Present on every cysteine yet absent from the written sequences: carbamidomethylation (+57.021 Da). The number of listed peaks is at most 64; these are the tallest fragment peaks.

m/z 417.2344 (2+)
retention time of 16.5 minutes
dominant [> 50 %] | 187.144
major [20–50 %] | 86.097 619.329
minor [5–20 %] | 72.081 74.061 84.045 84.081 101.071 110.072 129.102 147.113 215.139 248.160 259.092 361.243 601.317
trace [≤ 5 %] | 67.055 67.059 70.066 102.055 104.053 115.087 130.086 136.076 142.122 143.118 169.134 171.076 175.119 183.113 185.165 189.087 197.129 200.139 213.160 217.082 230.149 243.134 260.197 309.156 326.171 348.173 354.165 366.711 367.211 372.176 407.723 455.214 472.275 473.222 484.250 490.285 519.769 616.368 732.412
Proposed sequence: TIEEITK
ID confidence: secure, 99%
Lower-ranked matches: n/a
Elemental formula: C36H64N8O14
Theoretical neutral mass: 832.4542 Da
Matched intensity: 78%
Bond coverage: 6 of 6
Residues whose order the peaks leave open: none
Fragment annotation:
y1: 147.113
y2: 248.160
y3: 361.243
y4: 490.285
y5: 619.329
y6: 732.412
y6^2: 366.711
b2: 215.139
b4: 473.222
y1-18: 129.102
y1-17: 130.086
y2-18: 230.149
y4-18: 472.275
y5-18: 601.317
b2-18: 197.129
b3-18: 326.171
b4-18: 455.214
a1: 74.061
a2: 187.144
int(IE): 243.134
int(EE): 259.092
int(IEE-18): 354.165
int(IEE): 372.176
imm. E-18: 84.045
imm. K-17: 84.081
imm. L/I: 86.097
imm. E: 102.055

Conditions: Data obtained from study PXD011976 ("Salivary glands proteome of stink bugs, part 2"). Origin (species): Nezara viridula. Experimental condition: material: salivary glands; sex and stage: mature female; extract: soluble protein extract, trypsin digest. enzyme=trypsin. The peptides were measured on Q Exactive Plus.